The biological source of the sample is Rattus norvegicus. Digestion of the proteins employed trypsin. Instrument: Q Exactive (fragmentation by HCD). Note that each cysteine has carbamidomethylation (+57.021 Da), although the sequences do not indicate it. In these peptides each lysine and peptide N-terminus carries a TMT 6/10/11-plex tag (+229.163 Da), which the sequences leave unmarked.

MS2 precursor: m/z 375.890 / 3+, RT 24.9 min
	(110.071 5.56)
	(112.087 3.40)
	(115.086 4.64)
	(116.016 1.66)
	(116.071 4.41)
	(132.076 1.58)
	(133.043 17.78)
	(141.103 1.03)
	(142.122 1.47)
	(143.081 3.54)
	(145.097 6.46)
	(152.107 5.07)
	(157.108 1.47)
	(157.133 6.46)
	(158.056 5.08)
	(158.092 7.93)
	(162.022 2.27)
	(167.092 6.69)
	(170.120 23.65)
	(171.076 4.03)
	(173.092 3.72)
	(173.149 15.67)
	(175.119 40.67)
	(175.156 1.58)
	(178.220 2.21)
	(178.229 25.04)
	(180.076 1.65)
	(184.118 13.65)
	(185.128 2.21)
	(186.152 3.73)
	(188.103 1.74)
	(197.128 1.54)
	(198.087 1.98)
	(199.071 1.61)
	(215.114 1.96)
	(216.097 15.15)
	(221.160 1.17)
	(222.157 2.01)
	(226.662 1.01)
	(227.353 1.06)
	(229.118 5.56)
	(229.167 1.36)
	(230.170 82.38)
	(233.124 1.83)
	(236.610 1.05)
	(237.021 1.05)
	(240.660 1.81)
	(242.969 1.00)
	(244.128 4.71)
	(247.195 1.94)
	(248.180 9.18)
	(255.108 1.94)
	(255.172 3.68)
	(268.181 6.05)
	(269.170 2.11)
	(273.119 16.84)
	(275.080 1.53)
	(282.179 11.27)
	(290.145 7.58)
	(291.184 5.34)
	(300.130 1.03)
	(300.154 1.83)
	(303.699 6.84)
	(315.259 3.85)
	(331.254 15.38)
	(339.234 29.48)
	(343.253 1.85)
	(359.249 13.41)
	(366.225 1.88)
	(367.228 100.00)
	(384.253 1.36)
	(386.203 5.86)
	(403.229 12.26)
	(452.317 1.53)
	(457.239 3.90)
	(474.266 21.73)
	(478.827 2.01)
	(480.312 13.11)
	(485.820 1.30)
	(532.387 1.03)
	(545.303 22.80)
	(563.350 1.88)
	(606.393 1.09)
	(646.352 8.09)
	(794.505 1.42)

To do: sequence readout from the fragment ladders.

With m/z 375.890 and charge 3+, the precursor has a neutral mass of 1124.648 Da.

For the y series, read from the C-terminus and start from water plus a proton (19.018):
y1 175.119: +156.101 = R
y2 290.145: +115.026 = D
y3 403.229: +113.084 = L/I
y4 474.266: +71.037 = A
y5 545.303: +71.037 = A
y6 646.352: +101.049 = T
From the last y ion to the intact peptide (MH+): 479.30 = a gap (could be H + L/I, after taking off the terminal +229.16, in either order)

Here is the b series, read from the N-terminus and starting from a proton (1.007):
b1 367.228: +366.221 = H with the terminal +229.16
b2 480.312: +113.084 = L/I

The peptide matched here is HLTAALDR; its mass is calculated as 1124.650 Da. Caveat: nothing in these steps tells L from I.

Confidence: 99%
Peak labels:
175.119	y1
290.145	y2
403.229	y3
474.266	y4
545.303	y5
646.352	y6
367.228	b1
184.118	b1(2+)
480.312	b2
240.660	b2(2+)
291.184	b3(2+)
157.108	y1-18
158.092	y1-17
273.119	y2-17
386.203	y3-17
457.239	y4-17
563.350	b3-18
282.179	b3-18(2+)
339.234	a1
452.317	a2
115.086	internal-AA-28
143.081	internal-AA
145.097	internal-TA-28
157.133	internal-AL-28
173.092	internal-TA
185.128	internal-AL
229.118	internal-LD
244.128	internal-TAA
300.154	internal-ALD
110.071	Imm-H
112.087	Imm-R-17
230.170	tag ion